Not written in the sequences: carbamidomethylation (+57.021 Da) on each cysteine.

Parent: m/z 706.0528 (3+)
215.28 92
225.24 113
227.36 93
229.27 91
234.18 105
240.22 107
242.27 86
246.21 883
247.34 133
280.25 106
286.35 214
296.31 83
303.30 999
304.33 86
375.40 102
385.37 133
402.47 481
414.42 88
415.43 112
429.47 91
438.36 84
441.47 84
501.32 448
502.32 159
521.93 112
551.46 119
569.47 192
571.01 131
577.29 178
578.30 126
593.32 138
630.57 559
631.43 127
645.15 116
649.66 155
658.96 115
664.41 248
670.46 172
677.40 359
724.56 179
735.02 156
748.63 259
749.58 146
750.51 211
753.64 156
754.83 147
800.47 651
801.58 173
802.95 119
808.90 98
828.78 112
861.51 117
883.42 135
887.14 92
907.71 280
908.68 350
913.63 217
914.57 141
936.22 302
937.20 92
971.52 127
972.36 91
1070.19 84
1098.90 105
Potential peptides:
- SKM[Oxidation]SQVAPSLSALIGEVVGAR (99%)
Elemental formula: C90H158N26O30S
Monoisotopic mass: 2115.1358 Da
Matched intensity: 55%
Neutral mass: 2115.137 Da
Order not shown by the fragments: S1-V6, P8-A12, I14-G15
What each peak is:
| m/z | ion |
|---|---|
| 246.21 | y2 |
| 303.30 | y3 |
| 402.47 | y4 |
| 501.32 | y5 |
| 630.57 | y6 |
| 800.47 | y8 |
| 913.63 | y9 |
| 677.40 | b6 |
| 748.63 | b7 |
| 658.96 | b13++ |
| 907.71 | b18++ |
| 936.22 | b19++ |
| 971.52 | b20++ |
| 670.46 | y7-NH3 |
| 593.32 | y12++ or b12-H2O++ |
| 502.32 | y5 isotope |
| 631.43 | y6 isotope |
| 749.58 | b7 isotope |
| 801.58 | y8 isotope |
| 914.57 | y9 isotope |

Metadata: Source organism: Gallus gallus. Digestion: trypsin. Tandem mass spectra were obtained on LTQ Orbitrap Velos. Low-resolution MS/MS; allow 0.5 m/z on fragment masses.